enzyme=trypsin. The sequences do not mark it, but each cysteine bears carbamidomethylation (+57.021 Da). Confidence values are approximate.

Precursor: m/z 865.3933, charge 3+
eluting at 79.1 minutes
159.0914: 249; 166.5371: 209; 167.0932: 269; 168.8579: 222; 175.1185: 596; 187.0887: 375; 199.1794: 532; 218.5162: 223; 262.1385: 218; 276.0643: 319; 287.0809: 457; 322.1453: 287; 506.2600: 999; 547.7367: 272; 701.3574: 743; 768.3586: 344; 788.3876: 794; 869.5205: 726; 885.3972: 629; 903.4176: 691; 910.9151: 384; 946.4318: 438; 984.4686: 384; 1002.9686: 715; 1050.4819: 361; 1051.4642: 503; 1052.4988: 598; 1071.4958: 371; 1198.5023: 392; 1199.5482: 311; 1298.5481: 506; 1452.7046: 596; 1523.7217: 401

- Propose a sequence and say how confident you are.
  GSCDAVLACHAGPVQSVEYSPFDK, firm, 99%

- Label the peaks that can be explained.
  262.1385 is y2+, 506.2600 is y4+, 885.3972 is y7+, 984.4686 is y8+, 1071.4958 is y9+, 1199.5482 is y10+, 1452.7046 is y13+, 1523.7217 is y14+, 910.9151 is y16++, 946.4318 is y17++, 1002.9686 is y18++, 1052.4988 is y19++, 287.0809 is b3-H2O+, 276.0643 is CD internal

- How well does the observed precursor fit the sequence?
  +0.1 ppm, based on a calculated m/z of 865.3932.